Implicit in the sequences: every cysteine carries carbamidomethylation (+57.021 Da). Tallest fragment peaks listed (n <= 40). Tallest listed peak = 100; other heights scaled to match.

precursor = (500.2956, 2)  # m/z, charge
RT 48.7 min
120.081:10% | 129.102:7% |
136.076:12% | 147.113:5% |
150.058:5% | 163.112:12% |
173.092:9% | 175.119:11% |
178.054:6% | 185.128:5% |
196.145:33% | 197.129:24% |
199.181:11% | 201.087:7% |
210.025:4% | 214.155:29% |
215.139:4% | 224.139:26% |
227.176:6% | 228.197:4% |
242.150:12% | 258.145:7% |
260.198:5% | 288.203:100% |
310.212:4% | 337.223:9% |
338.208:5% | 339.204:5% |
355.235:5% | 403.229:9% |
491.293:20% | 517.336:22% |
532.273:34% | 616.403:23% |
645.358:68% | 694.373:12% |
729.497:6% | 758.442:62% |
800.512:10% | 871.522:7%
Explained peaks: 175.12: y1 | 199.18: LI-28 internal | 214.16: a2 | 224.14: b2-18 | 227.18: LI internal | 242.15: b2 | 288.20: y2 | 337.22: b3-18 | 338.21: b3-17 | 355.24: b3 | 403.23: y3 | 491.29: parent-18^2 | 532.27: y4 | 645.36: y5 | 694.37: b6-18 | 758.44: y6 | 871.52: y7
Plausible peptides:
#1 QLILEDLR | 99%
Cleavages seen: 7 of 7
Observed mass: 998.577 Da
Residues whose order the peaks leave open: none

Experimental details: Proteins were subjected to digestion with trypsin. MS/MS on Q Exactive, fragmentation by HCD.